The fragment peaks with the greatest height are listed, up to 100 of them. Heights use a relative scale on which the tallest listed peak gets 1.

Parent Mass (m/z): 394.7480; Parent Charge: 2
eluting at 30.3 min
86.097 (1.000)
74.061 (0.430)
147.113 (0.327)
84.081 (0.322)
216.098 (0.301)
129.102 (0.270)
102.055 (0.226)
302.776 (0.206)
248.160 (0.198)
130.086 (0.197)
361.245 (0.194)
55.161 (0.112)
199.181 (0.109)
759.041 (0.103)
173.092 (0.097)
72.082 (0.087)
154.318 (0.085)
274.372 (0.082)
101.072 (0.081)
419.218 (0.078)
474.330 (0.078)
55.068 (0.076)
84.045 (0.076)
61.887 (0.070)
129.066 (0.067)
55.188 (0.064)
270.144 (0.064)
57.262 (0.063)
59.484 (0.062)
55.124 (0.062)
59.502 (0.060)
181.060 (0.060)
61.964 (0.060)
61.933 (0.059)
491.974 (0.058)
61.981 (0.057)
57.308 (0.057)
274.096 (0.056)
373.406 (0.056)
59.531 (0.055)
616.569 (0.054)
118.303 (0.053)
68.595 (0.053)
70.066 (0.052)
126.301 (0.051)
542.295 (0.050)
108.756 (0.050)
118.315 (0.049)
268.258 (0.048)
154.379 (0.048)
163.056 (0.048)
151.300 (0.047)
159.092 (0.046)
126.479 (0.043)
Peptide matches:
- TNVILTK (confident, 98%)
Modified residues: none
Chemical formula: C35H65N9O11
Error: +1.4 ppm
Intensity explained: 53%
Cleavages seen: 5 of 6
Source protein: Stretchin-Mlck, isoform U (Strn-Mlck, A0A0B4KG35)
Taxon: Drosophila melanogaster
Observed mass: 787.481 Da
Order not shown by the fragments: T1-N2
Annotated peaks: 86.10 immonium L/I, 74.06 a1, 147.11 y1, 84.08 immonium K-NH3, 216.10 b2, 129.10 y1-H2O, 248.16 y2, 130.09 y1-NH3, 361.25 y3, 72.08 immonium V, 474.33 y4

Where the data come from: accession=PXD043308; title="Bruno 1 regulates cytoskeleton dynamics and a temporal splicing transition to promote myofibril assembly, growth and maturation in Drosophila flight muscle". Sample species: Drosophila melanogaster. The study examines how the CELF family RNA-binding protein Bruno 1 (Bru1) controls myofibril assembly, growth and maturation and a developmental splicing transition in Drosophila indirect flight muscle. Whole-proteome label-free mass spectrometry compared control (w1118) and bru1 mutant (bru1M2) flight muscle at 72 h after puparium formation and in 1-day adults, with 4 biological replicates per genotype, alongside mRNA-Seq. Experimental condition: material: flight muscle. The peptides result from digestion with trypsin. The mass spectrometer used was Q Exactive HF, with HCD as the fragmentation method.